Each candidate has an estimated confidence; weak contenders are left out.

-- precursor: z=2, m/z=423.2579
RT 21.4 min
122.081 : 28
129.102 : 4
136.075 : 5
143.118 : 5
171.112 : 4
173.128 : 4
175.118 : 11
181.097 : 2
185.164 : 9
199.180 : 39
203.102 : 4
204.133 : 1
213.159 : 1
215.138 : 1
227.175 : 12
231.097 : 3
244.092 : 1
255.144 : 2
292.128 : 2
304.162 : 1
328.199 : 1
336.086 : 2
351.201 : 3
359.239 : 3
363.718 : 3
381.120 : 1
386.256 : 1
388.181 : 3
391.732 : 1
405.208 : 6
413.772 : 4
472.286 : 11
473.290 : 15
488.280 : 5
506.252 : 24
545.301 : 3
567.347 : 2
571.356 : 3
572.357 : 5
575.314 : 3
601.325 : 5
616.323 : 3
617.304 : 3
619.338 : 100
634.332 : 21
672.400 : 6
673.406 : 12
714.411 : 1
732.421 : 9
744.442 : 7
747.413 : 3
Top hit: LILTTER
How sure: 0.99
Could also be: -
Modifications: none
Formula: C37H68N10O12
Calculated mass: 844.5018 Da
Error: -0.7 ppm
Bond coverage: 6 of 6
Residues whose order the peaks leave open: none
Annotation: 619.338 = y(5); 199.180 = a(2); 506.252 = y(4); 227.175 = b(2); 175.118 = y(1); 732.421 = y(6); 405.208 = y(3); 601.325 = y(5)-H2O; 203.102 = internal TT; 231.097 = internal TE; 388.181 = y(3)-NH3; 714.411 = y(6)-H2O; 215.138 = internal LT; 304.162 = y(2)

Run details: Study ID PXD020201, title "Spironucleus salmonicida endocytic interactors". Sample: Spironucleus salmonicida. Sample conditions: extract: native anti-HA co-immunoprecipitation eluate. The peptides result from digestion with trypsin. Instrument of acquisition: Orbitrap Fusion Lumos.